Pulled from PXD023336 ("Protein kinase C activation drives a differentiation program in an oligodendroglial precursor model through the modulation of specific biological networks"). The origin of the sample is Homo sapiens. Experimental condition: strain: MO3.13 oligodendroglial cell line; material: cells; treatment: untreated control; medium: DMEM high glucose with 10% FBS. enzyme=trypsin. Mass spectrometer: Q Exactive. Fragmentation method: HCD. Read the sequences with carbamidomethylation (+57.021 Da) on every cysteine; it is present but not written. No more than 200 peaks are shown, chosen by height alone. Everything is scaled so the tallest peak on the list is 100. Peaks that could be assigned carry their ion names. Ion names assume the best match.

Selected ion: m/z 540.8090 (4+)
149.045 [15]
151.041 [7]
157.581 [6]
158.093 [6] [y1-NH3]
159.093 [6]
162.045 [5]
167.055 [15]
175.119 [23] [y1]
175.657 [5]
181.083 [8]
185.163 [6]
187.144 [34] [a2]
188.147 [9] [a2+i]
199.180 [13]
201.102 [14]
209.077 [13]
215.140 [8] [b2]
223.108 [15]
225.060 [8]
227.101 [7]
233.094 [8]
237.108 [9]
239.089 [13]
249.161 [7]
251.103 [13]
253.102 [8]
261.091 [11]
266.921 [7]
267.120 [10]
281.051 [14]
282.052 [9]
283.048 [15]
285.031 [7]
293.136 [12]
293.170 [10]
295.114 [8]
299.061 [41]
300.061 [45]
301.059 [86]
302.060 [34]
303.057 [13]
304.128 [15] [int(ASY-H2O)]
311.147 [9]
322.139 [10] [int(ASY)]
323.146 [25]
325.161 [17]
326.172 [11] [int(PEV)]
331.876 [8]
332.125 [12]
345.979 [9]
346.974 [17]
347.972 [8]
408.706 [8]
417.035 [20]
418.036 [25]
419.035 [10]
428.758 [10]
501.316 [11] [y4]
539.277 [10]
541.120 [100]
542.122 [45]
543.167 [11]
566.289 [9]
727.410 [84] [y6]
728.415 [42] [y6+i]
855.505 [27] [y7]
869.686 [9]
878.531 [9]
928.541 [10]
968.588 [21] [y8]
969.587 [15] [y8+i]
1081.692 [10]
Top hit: TLMEALVASYLIKPEVQVR [90%]
Modified residues: none
Formula: C98H166N24O28S
Monoisotopic mass: 2159.2024 Da
Backbone bonds with an ion: 6 of 18
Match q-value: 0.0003
Taxon: Homo sapiens
Precursor neutral mass: 2159.207 Da
Residues the ladder does not order: T1-L2, M3-L11, P14-E15, V16-V18